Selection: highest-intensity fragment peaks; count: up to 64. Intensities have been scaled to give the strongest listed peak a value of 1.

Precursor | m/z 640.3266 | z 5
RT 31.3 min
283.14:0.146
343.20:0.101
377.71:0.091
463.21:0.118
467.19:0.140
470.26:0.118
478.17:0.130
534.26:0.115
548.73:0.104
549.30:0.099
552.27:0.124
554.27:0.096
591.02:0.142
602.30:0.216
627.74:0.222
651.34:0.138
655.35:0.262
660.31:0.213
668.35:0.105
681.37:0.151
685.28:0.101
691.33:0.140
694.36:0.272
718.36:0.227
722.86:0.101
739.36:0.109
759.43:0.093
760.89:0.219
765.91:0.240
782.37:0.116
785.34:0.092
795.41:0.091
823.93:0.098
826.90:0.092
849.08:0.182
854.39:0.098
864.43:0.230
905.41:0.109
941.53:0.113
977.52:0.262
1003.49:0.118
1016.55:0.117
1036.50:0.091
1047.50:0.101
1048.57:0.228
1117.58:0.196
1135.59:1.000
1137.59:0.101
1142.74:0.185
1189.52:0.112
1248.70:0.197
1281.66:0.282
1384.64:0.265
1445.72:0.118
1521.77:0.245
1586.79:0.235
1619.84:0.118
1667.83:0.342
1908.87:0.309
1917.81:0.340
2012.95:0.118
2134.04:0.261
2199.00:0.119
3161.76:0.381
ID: KVADALTNAVAHVDDM(+15.99)PNALSALSDLH(+57.02)AHK
P(correct): 20%
Alternative assignments: KVADALTNAVAHVDDM(+15.99)PNALSALSDLHAH(+57.02)K (prob. 15%); something unlisted (prob. 65%)
Positional isomers that this scan does not fully resolve.
Precursor neutral mass: 3196.597 Da
Peak identities (best match):
283.14 → int. PNA
467.19 → int. HVDD
549.30 → y4
694.36 → b14-H2O++
760.89 → b15++
765.91 → y14++
864.43 → y7
977.52 → y8
1048.57 → y9
1117.58 → y10-H2O
1135.59 → y10
1667.83 → b16

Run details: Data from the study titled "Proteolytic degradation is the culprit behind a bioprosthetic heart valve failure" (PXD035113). Species of origin: Homo sapiens. The study asks which factors drive structural valve deterioration of bioprosthetic heart valves fixed with ethylene glycol diglycidyl ether (EGDE) instead of glutaraldehyde. Proteomes of EGDE-treated bioprosthetic valves explanted because of structural valve deterioration were compared with native aortic valves excised for calcific aortic valve disease. The protein sample was treated with trypsin for digestion. Acquisition was done on maXis.